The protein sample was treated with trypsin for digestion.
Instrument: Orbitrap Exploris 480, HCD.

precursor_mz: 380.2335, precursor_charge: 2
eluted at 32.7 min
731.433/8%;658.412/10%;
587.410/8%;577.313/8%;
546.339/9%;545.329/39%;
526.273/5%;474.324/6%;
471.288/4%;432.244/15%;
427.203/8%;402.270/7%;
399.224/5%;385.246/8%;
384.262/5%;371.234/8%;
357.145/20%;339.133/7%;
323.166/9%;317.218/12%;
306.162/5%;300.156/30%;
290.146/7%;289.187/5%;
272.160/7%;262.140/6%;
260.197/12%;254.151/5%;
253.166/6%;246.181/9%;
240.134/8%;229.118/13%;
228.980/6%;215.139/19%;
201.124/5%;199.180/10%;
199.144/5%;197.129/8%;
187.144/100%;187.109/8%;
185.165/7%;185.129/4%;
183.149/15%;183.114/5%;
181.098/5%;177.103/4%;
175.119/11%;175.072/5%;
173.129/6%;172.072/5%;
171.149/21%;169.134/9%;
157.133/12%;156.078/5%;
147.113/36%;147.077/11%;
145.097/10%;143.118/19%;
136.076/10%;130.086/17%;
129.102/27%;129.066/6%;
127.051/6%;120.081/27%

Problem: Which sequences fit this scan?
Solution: TLIDAVK - 0.99

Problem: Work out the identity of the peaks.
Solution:
- y1+, 147.113
- y2+, 246.181
- y3+, 317.218
- y4+, 432.244
- y5+, 545.329
- y6+, 658.412
- b2+, 215.139
- y1-H2O+, 129.102
- y1-NH3+, 130.086
- b2-H2O+, 197.129
- a2+, 187.144
- IDA internal, 300.156
- IDAV internal, 399.224

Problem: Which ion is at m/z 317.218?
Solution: m/z 317.218: y3+, the last 3 residues (AVK), charge 1+.

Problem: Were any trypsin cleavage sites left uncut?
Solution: Zero.

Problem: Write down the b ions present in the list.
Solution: b2.